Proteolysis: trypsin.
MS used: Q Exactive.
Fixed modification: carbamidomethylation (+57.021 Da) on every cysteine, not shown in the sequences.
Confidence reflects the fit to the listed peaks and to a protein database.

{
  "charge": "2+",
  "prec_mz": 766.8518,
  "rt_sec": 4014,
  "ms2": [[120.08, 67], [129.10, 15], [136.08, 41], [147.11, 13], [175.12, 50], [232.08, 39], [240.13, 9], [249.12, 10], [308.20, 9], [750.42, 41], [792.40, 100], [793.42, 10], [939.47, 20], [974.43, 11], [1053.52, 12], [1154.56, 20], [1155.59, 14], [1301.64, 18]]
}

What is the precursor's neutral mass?
First m/z − 1.00728, then × 2: 1531.689 Da.

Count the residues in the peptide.
Residues: 13.

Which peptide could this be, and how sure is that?
ACFTNFPSNTAFR (99%)

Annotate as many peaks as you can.
y1 (175.12), y7 (792.40), y8 (939.47), y9 (1053.52), y10 (1154.56), y11 (1301.64), b2 (232.08), internal-FT (249.12), immonium F (120.08)

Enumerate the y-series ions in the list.
y1, y7, y8, y9, y10 and y11.

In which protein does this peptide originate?
xanthine dehydrogenase (LOC101252457, A0A3Q7IYX7), residues 934 to 946.

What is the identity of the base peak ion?
The ion y7 accounts for m/z 792.40: the last 7 residues (PSNTAFR), charge 1+.